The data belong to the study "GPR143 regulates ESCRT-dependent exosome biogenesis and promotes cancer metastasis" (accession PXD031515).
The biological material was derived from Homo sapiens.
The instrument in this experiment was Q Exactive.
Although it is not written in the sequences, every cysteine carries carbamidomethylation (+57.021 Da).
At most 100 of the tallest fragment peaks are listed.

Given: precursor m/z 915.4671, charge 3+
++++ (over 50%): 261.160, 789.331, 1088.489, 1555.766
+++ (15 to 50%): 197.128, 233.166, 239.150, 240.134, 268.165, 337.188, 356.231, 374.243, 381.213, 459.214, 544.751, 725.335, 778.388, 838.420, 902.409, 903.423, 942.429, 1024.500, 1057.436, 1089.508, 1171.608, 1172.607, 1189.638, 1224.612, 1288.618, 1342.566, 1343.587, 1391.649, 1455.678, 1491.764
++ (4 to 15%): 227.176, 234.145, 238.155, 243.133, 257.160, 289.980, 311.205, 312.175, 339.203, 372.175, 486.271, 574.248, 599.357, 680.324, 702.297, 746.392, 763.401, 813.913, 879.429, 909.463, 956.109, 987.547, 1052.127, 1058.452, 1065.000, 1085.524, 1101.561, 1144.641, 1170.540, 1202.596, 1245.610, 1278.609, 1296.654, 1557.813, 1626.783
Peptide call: QKVFLEELMAPVASIWLSQDM(+15.99)HR
Probability: 99%
Error: -1.1 ppm | Explained intensity: 73% | From protein: Exportin-5 (XPO5, Q9HAV4) | Protein's organism: Homo sapiens
Interpreted peaks: 197.128 -> internal-PV | 233.166 -> internal-FL-28 | 239.150 -> b(2)-18 | 240.134 -> b(2)-17 | 243.133 -> internal-LE | 257.160 -> b(2) | 261.160 -> internal-FL | 268.165 -> internal-APV | 312.175 -> y(2) | 339.203 -> b(3)-17 | 356.231 -> b(3) | 372.175 -> internal-LEE | 459.214 -> y(3) | 486.271 -> b(4)-17 | 544.751 -> y(8)^2+ | 574.248 -> y(4) | 599.357 -> b(5)-17 | 680.324 -> y(11)^2+ | 702.297 -> y(5) | 725.335 -> y(6)-64 | 746.392 -> y(13)-64^2+ | 763.401 -> b(14)-18^2+ | 778.388 -> y(13)^2+ | 789.331 -> y(6) | 813.913 -> y(14)^2+ | 838.420 -> y(7)-64 | 879.429 -> y(15)^2+ | 902.409 -> y(7) | 903.423 -> y(7) iso1 | 909.463 -> precursor-18^3+ | 987.547 -> b(8) | 1024.500 -> y(8)-64 | 1065.000 -> y(18)^2+ | 1088.489 -> y(8) | 1089.508 -> y(8) iso1 | 1101.561 -> b(9)-17 | 1171.608 -> b(10)-18 | 1172.607 -> b(10)-17 | 1189.638 -> b(10) | 1224.612 -> y(10)-64 | 1288.618 -> y(10) | 1491.764 -> y(13)-64 | 1555.766 -> y(13) | 1626.783 -> y(14)